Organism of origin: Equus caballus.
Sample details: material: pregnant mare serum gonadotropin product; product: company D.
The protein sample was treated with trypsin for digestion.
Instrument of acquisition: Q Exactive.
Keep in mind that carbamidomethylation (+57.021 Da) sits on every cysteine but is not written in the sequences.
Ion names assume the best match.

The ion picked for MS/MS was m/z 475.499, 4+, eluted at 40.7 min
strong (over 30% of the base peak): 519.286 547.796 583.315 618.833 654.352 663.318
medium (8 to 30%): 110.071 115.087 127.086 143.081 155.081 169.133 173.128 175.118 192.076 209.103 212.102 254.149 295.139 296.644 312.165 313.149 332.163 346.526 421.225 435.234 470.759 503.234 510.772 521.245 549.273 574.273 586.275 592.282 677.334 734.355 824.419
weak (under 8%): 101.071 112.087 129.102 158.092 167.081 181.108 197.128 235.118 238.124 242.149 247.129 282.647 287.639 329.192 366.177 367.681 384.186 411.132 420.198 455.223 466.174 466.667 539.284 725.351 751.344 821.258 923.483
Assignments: H immonium at 110.071; R-NH3 immonium at 112.087; internal AA-CO at 115.087; internal GP-CO at 127.086; internal AA at 143.081; internal GP at 155.081; y1-NH3 at 158.092; internal PV-CO at 169.133; y1 at 175.118; a2 at 181.108; internal PV at 197.128; b2 at 209.103; internal PN at 212.102; internal HP at 235.118; internal GPV at 254.149; b6-H2O 2+ at 287.639; internal PNT-H2O at 295.139; b6 2+ at 296.644; y3-NH3 at 312.165; internal PNT at 313.149; y3 at 329.192; b7 2+ at 332.163; y9 3+ at 346.526; b8 2+ at 367.681; internal PNTA at 384.186; b4 at 420.198; y7 2+ at 421.225; internal PNTAA at 455.223; y8 2+ at 470.759; b5-H2O at 503.234; y9-NH3 2+ at 510.772; y9 2+ at 519.286; b5 at 521.245; y10-NH3 2+ at 539.284; y10 2+ at 547.796; b6-H2O at 574.273; y11 2+ at 583.315; y5 at 586.275; b6 at 592.282; y12 2+ at 618.833; y13 2+ at 654.352; b7 at 663.318; y6-NH3 at 725.351; b8 at 734.355; y7-NH3 at 824.419; y8-NH3 at 923.483
Peptide call: AHPNTAAAAGPVVRPCPGR
ID confidence: 0.99
Modifications: only the fixed ones; Chemical formula: C80H131N29O23S; Calculated monoisotopic mass: 1897.9693 Da; Intensity explained: 87%; Backbone bonds with an ion: 13 of 18; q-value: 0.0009; Protein's organism: Equus caballus; Stretches of unproven order: A1-H2, P3-N4, V13-R14, P15-C16, P17-G18